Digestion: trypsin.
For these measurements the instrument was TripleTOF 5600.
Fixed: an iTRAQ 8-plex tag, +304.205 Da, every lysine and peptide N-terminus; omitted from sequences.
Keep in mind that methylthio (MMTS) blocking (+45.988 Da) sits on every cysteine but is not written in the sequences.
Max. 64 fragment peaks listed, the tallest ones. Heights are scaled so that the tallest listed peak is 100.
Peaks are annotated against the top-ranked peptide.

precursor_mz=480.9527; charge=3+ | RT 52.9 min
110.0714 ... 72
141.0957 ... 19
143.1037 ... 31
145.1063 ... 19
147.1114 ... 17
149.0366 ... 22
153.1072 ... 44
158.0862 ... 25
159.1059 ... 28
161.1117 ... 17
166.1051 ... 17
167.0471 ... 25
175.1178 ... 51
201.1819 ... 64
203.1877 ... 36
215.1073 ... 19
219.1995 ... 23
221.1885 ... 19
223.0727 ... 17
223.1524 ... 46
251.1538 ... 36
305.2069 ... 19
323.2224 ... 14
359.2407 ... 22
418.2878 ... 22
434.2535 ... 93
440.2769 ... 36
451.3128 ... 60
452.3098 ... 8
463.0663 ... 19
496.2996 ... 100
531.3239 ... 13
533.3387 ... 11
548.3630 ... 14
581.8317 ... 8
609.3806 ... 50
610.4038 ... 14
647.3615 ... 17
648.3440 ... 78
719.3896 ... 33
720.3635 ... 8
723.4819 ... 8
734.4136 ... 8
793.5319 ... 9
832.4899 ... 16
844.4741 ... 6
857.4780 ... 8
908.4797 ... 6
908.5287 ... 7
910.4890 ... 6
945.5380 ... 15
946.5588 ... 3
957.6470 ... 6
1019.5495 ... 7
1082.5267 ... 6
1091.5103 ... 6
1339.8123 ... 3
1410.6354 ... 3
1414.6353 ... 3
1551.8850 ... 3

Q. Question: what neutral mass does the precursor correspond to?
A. Mass (neutral) 1439.836 Da, computed as (m/z − 1.00728) × 3.

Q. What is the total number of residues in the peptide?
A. It has 10 residues.

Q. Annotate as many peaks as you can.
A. 175.1178 [y1 +R] | 359.2407 [y3 +LA] | 496.2996 [y4 +H] | 609.3806 [y5 +L] | 908.5287 [y8 +DAL] | 434.2535 [b1 +E] | 648.3440 [b3 +VD] | 719.3896 [b4 +A] | 945.5380 [b6 +LL] | 110.0714 [imm H]

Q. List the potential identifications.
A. {"EVDALLHLAR": "99%"}

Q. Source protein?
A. Kinesin-like protein KIFC1 (KIFC1, Q9BW19), residues 512 to 521.

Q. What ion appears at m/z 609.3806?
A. Assignment for m/z 609.3806: y5, i.e. the last 5 residues (LHLAR), charge 1+.

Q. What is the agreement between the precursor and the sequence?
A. That is an error of -2.8 ppm, since the calculated m/z is 480.9540.

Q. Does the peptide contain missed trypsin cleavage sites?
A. Count: 0.